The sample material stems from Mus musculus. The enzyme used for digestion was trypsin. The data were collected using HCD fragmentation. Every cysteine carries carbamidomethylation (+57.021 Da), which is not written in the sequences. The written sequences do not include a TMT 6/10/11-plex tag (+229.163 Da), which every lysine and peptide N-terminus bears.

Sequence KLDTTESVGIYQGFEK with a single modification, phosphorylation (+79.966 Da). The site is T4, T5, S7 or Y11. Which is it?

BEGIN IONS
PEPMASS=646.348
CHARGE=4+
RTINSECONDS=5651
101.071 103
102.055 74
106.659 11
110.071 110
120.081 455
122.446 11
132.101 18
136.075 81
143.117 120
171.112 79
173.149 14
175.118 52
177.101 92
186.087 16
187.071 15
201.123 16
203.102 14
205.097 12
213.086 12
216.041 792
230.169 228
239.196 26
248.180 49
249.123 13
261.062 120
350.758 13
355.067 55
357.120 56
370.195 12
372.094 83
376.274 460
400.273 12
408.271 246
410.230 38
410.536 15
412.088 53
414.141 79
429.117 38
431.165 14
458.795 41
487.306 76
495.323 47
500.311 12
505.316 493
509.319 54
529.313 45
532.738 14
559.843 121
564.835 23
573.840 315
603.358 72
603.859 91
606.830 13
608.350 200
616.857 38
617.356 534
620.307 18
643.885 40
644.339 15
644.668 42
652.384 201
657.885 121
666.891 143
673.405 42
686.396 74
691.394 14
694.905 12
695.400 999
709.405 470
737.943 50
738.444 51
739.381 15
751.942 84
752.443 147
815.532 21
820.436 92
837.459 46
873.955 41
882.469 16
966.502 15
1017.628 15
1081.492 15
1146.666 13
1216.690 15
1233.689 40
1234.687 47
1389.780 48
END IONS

b7(2+) at 617.356, b8(2+) at 666.891 and b9(2+) at 695.400 can be explained by Y11 but not by S7. For b6(2+) at 573.840, b7(2+) at 617.356 and b9(2+) at 695.400, Y11 gives a match and placement on T5 gives none. Fits Y11, not T4: b6(2+) at 573.840, b7(2+) at 617.356 and b9(2+) at 695.400. The modification lies on Y11, hence KLDTTESVGIY[Phospho]QGFEK.

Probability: 0.99
Ions assigned: [(101.07, "imm(Q)"), (102.06, "imm(E)"), (120.08, "imm(F)"), (136.08, "imm(Y)"), (143.12, "GI-CO internal"), (171.11, "GI internal"), (177.10, "GF-CO internal"), (186.09, "QG internal"), (203.10, "TT internal"), (205.10, "GF internal"), (216.04, "imm(Y(ph))"), (230.17, "cleaved tag"), (350.76, "b2(2+)"), (357.12, "IY[Phospho] internal"), (372.09, "Y[Phospho]Q internal"), (376.27, "y1"), (408.27, "b3(2+)"), (410.23, "y5-H2O(2+)"), (414.14, "GIY[Phospho] internal"), (429.12, "Y[Phospho]QG internal"), (458.80, "b4(2+)"), (487.31, "y2-H2O"), (500.31, "b5-H2O(2+)"), (505.32, "y2"), (509.32, "b5(2+)"), (564.84, "b6-H2O(2+)"), (573.84, "b6(2+)"), (608.35, "b7-H2O(2+)"), (617.36, "b7(2+)"), (652.38, "y3"), (657.89, "b8-H2O(2+)"), (666.89, "b8(2+)"), (686.40, "b9-H2O(2+)"), (691.39, "y4-H2O"), (695.40, "b9(2+)"), (709.41, "y4"), (751.94, "b10(2+)"), (752.44, "b10(2+) isotope"), (815.53, "b3"), (820.44, "y5-NH3"), (837.46, "y5"), (1017.63, "b5"), (1146.67, "b6"), (1389.78, "b9")]